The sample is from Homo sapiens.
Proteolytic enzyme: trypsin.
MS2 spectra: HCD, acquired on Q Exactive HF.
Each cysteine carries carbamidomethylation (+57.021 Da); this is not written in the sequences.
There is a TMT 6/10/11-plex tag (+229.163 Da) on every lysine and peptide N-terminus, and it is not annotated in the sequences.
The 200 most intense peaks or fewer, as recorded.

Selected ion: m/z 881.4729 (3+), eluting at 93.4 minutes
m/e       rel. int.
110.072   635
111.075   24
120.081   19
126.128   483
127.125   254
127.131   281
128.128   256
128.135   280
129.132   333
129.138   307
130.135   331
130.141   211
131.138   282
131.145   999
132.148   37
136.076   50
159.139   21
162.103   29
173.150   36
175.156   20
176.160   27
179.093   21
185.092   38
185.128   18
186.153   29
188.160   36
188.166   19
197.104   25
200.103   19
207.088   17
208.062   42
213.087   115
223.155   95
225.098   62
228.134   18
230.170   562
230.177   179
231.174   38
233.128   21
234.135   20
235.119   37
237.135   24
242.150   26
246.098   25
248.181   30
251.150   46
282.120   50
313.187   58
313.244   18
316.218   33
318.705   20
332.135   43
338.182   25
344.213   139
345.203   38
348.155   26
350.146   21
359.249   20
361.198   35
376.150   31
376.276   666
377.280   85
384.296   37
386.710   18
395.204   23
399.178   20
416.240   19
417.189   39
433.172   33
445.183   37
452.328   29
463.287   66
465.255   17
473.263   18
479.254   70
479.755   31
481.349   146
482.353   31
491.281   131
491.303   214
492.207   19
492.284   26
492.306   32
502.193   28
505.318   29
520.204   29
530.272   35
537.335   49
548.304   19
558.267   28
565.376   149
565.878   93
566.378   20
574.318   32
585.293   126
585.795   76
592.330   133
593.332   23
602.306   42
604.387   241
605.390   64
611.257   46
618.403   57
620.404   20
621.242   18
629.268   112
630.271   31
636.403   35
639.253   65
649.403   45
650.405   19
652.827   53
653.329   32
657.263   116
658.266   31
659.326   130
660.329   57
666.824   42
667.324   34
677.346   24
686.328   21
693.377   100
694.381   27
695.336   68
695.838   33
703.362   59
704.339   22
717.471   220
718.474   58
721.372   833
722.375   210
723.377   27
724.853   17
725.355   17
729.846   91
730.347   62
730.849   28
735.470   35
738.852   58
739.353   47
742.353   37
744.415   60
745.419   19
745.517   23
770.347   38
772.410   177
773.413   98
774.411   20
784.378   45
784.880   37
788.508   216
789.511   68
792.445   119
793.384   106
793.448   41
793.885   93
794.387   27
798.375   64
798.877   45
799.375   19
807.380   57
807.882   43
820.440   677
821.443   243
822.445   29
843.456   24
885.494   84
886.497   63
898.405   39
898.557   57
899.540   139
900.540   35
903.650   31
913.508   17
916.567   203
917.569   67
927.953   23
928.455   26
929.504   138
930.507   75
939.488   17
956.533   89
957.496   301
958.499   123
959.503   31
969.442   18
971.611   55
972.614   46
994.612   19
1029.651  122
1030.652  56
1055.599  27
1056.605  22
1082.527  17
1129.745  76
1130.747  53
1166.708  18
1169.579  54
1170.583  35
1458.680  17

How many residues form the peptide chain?
Number of residues: 19.

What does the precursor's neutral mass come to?
By the relation M = (m/z − 1.00728) × 3, M is 2641.397 Da.

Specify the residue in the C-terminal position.
Lysine, i.e. K.

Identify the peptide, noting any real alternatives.
NFTEVHPDYGSHIQALLDK
Reliability: firm, 99%

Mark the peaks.
376.276,y1 +K
491.303,y2 +D
604.387,y3 +L
717.471,y4 +L
788.508,y5 +A
916.567,y6 +Q
1029.651,y7 +I
1166.708,y8 +H
843.456,y13++
344.213,b1 +N
491.281,b2 +F
592.330,b3 +T
721.372,b4 +E
820.440,b5 +V
957.496,b6 +H
479.254,b6++
1169.579,b8 +PD
585.293,b8++
666.824,b9++ +Y
695.336,b10++ +G
738.852,b11++ +S
807.380,b12++ +H
927.953,b14++ +IQ
359.249,y1-NH3
898.557,y6-H2O
899.540,y6-NH3
574.318,b3-H2O
703.362,b4-H2O
704.339,b4-NH3
939.488,b6-H2O
686.328,b10-H2O++
1458.680,b11-H2O
729.846,b11-H2O++
798.375,b12-H2O++
316.218,a1
463.287,a2
693.377,a4
792.445,a5
929.504,a6
185.092,int(PD-CO)
185.128,int(AL)
197.104,int(SH-CO)
200.103,int(QA)
207.088,int(SH-H2O)
213.087,int(PD)
223.155,int(HI-CO)
225.098,int(SH)
235.119,int(HP)
237.135,int(VH)
242.150,int(IQ)
251.150,int(HI)
282.120,int(GSH)
313.187,int(IQA)
338.182,int(SHI)
350.146,int(HPD)
376.150,int(PDY)
395.204,int(GSHI)
433.172,int(PDYG)
445.183,int(YGSH)
520.204,int(PDYGS)
657.263,int(PDYGSH)
110.072,imm. H
120.081,imm. F
136.076,imm. Y
230.170,cleaved tag
126.128,reporter ion
127.125,reporter ion
127.131,reporter ion
128.128,reporter ion
128.135,reporter ion
129.132,reporter ion
129.138,reporter ion
130.135,reporter ion
130.141,reporter ion
131.138,reporter ion
131.145,reporter ion
111.075,imm. H isotope
132.148,reporter ion isotope
231.174,cleaved tag isotope
377.280,y1 isotope
479.755,b6++ isotope
492.284,b2 isotope
492.306,y2 isotope
585.795,b8++ isotope
593.332,b3 isotope
605.390,y3 isotope
658.266,int(PDYGSH) isotope
667.324,b9++ isotope
694.381,a4 isotope
695.838,b10++ isotope
718.474,y4 isotope
722.375,b4 isotope
723.377,b4 2nd isotope
730.347,b11-H2O++ isotope
730.849,b11-H2O++ 2nd isotope
739.353,b11++ isotope
789.511,y5 isotope
793.448,a5 isotope
798.877,b12-H2O++ isotope
799.375,b12-H2O++ 2nd isotope
807.882,b12++ isotope
821.443,b5 isotope
822.445,b5 2nd isotope
900.540,y6-NH3 isotope
917.569,y6 isotope
928.455,b14++ isotope
930.507,a6 isotope
958.499,b6 isotope
959.503,b6 2nd isotope
1030.652,y7 isotope
1170.583,b8 isotope

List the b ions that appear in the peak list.
b1, b2, b3, b4, b5, b6, b8, b9, b10, b11, b12 and b14.

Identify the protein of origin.
Catalase (CAT, P04040), residues 481 to 499.

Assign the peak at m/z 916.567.
At m/z 916.567 the ion is y6, which denotes the last 6 residues (QALLDK), charge 1+.

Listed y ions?
y1, y2, y3, y4, y5, y6, y7, y8 and y13.